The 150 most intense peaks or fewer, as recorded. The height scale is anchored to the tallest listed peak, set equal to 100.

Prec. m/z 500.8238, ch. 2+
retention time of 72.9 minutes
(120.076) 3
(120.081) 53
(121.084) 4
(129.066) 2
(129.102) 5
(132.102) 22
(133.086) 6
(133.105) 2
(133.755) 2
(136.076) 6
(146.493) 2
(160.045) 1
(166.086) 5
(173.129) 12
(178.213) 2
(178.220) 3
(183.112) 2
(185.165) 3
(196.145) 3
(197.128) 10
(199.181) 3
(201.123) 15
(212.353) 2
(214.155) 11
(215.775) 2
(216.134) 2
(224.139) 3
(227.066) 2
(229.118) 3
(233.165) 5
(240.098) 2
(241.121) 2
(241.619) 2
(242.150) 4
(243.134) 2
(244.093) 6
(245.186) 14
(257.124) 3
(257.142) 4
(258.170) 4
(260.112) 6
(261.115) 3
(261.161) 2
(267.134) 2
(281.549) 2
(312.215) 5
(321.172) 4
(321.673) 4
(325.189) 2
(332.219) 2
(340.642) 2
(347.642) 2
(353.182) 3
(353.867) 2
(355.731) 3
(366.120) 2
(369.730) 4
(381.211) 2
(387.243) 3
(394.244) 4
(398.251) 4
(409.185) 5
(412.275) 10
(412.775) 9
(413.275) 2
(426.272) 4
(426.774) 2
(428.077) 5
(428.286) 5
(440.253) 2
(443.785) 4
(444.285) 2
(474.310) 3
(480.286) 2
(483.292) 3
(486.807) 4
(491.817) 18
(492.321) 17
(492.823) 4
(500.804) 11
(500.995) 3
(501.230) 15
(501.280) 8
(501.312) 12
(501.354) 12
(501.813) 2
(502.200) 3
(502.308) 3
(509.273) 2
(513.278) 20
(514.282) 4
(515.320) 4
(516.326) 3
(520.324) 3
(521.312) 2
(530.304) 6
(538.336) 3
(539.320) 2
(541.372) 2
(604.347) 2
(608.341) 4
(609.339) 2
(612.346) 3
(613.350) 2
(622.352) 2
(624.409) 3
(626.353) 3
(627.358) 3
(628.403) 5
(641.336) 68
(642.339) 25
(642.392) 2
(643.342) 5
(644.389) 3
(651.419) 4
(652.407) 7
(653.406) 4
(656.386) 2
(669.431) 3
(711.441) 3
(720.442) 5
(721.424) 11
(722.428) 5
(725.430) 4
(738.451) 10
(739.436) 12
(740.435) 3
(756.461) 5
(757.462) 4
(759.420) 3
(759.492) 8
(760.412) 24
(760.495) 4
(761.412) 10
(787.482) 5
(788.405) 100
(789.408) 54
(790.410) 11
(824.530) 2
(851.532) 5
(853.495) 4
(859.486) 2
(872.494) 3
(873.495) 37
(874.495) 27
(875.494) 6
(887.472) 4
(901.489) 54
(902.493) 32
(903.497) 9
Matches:
  QLSKVISLI (prob. 0.98)
PTMs: none | Formula: C46H85N11O13 | Error: +0.2 ppm | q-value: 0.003 | Precursor neutral mass: 999.633 Da | Order not fixed by the main ion series: Q1-L2, S3-I6
Fragment assignments: 132.10 is y1; 245.19 is y2; 332.22 is y3; 759.49 is y7; 242.15 is b2; 669.43 is b6; 756.46 is b7; 224.14 is b2-H2O; 440.25 is b4-NH3; 538.34 is b5-H2O; 539.32 is b5-NH3; 651.42 is b6-H2O; 652.41 is b6-NH3; 738.45 is b7-H2O; 739.44 is b7-NH3; 369.73 is b7-H2O++; 851.53 is b8-H2O; 426.27 is b8-H2O++; 214.16 is a2; 491.82 is precursor-H2O++; 133.11 is y1 isotope; 426.77 is b8-H2O++ isotope; 492.32 is precursor-H2O++ isotope; 492.82 is precursor-H2O++ 2nd isotope; 653.41 is b6-NH3 isotope; 740.44 is b7-NH3 isotope; 757.46 is b7 isotope; 760.50 is y7 isotope

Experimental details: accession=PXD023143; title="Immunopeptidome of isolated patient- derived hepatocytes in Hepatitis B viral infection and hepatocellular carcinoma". Taxonomy: Homo sapiens. Data were acquired on peptides that had not been treated with a protease. These are HCD spectra acquired on Orbitrap Fusion Lumos.